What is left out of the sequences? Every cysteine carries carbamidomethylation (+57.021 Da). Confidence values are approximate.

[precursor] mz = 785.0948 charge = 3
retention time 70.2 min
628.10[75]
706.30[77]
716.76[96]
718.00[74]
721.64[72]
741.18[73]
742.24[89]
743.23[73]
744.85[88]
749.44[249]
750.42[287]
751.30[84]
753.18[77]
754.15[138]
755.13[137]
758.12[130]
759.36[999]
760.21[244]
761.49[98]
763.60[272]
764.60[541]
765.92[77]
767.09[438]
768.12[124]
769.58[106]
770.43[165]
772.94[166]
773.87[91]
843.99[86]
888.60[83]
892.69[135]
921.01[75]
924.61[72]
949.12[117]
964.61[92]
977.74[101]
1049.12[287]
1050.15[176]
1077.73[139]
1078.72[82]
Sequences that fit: not identified

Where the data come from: Digested with trypsin. Fragmentation mode: CID. Expect fragment mass errors of up to 0.5 m/z.